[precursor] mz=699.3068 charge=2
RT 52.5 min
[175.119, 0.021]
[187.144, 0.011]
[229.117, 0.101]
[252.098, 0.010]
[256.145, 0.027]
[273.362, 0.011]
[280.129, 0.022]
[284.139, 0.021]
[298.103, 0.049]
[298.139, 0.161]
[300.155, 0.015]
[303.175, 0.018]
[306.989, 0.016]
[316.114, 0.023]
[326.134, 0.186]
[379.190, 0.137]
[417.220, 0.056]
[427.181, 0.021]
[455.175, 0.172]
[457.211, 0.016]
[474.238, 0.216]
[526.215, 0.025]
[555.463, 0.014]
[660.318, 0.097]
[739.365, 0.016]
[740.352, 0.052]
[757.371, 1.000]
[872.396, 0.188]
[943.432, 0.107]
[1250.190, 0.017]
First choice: (-17.03)-QDVEADPWGNQR
Chance of being right: 0.99
Formula: C59H84N18O22 | Share of listed intensity explained: 96% | Cleavages seen: 9 of 11 | From protein: Cyanocobalamin reductase / alkylcobalamin dealkylase (MMACHC, Q9Y4U1) | Organism: Homo sapiens | Stretches of unproven order: Q1-V3
Fragment assignments: 175.12 [y1]; 229.12 [internal VE]; 256.15 [internal PW-CO]; 284.14 [internal PW]; 298.10 [internal EAD-H2O]; 298.14 [a3]; 300.16 [internal VEA]; 303.18 [y2]; 316.11 [internal EAD]; 326.13 [b3]; 379.19 [y6 2+]; 417.22 [y3]; 427.18 [a4]; 455.18 [b4]; 457.21 [y4-NH3]; 474.24 [y4]; 526.22 [b5]; 660.32 [y5]; 740.35 [y6-NH3]; 757.37 [y6]; 872.40 [y7]; 943.43 [y8]

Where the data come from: Biological source: Homo sapiens. The protein sample was treated with trypsin for digestion. Fragmentation: HCD.